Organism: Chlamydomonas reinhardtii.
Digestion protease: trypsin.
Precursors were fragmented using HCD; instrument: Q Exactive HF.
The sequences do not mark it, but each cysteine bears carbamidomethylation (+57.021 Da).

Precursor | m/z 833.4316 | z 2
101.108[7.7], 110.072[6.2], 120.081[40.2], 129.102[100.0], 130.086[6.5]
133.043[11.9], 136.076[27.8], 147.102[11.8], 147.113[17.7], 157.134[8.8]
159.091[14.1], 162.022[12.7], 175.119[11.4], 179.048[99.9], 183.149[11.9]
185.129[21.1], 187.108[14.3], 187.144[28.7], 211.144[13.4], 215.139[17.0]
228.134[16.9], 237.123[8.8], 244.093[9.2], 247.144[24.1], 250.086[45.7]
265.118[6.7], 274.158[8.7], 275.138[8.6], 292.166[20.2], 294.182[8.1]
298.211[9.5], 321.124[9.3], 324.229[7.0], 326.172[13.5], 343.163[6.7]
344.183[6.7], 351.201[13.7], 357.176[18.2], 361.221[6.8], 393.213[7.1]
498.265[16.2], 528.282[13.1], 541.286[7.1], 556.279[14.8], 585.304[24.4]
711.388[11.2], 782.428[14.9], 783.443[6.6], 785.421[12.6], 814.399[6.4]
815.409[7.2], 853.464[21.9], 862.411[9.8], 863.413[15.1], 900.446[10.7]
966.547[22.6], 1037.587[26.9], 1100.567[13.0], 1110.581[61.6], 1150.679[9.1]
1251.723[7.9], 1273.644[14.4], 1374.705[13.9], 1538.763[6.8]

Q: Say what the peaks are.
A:
m/z 147.113: y1 +K
m/z 294.182: y2 +F
m/z 351.201: y3 +G
m/z 498.265: y4 +F
m/z 585.304: y5 +S
m/z 785.421: y7 +TV
m/z 900.446: y8 +D
m/z 1110.581: y10 +PI
m/z 1273.644: y11 +Y
m/z 1374.705: y12 +T
m/z 292.166: b2 +KY
m/z 393.213: b3 +T
m/z 556.279: b4 +Y
m/z 541.286: b9²⁺
m/z 129.102: y1-H2O
m/z 130.086: y1-NH3
m/z 274.158: b2-H2O
m/z 275.138: b2-NH3
m/z 101.108: a1
m/z 528.282: a4
m/z 326.172: int. PID
m/z 120.081: imm F
m/z 136.076: imm Y

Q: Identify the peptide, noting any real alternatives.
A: KYTYPIDTVSFGFK, 0.99
Probable co-eluting peptide: TIEATLALAAGLHTAGR, charge 2, m/z 833.47; its peaks: y1 175.119, b2 215.139, b3 344.183, y7 711.388, y8 782.428, y9 853.464, y10 966.547, y11 1037.587, y13 1251.723